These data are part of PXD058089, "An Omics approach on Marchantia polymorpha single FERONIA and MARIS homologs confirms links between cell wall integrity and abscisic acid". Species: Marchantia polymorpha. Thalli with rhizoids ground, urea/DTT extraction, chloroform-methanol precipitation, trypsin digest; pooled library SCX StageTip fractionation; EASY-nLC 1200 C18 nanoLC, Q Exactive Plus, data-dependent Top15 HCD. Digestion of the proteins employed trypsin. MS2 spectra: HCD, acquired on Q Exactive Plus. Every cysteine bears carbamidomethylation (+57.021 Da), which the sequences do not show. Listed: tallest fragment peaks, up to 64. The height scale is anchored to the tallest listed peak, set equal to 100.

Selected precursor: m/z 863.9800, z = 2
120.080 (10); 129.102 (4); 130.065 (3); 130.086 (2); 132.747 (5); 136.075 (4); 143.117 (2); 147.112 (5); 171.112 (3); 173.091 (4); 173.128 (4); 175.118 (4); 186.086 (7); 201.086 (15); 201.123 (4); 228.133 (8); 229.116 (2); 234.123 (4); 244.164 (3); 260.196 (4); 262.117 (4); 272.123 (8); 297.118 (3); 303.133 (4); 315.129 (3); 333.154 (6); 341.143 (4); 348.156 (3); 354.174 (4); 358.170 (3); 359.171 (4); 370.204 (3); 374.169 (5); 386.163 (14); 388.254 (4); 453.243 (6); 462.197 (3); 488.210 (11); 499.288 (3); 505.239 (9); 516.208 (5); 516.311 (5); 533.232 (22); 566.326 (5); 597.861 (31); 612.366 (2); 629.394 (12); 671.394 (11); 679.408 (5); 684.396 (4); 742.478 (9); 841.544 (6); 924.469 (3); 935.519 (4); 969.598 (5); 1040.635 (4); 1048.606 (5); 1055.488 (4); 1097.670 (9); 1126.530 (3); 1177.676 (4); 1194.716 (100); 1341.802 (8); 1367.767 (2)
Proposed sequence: AEANFPGAQVILQQLK [firm]
Mods: none; Chemical formula: C78H127N21O23; Theoretical neutral mass: 1725.9414 Da; Share of listed intensity explained: 79%; Bond coverage: 14 of 15; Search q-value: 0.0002; Source protein: Aminomethyltransferase, mitochondrial (AXG93_1474s1190, A0A176WBQ4); Residues: 730-745; Species: Marchantia polymorpha; Stretches of unproven order: A1-E2
Fragment ions:
147.112	y1
260.196	y2
388.254	y3
516.311	y4
629.394	y5
742.478	y6
841.544	y7
969.598	y8
1040.635	y9
1097.670	y10
1194.716	y11
597.861	y11++
671.394	y12++
201.086	b2
272.123	b3
386.163	b4
533.232	b5
129.102	y1-H2O
130.086	y1-NH3
499.288	y4-NH3
612.366	y5-NH3
1177.676	y11-NH3
516.208	b5-NH3
173.091	a2
358.170	a4
505.239	a5
186.086	internal AN
228.133	internal QV
234.123	internal NF-CO
262.117	internal NF
297.118	internal EAN-H2O
315.129	internal EAN
333.154	internal ANF
354.174	internal PGAQ
359.171	internal NFP
370.204	internal LQQ
453.243	internal PGAQV
462.197	internal EANF
566.326	internal PGAQVI
120.080	imm. F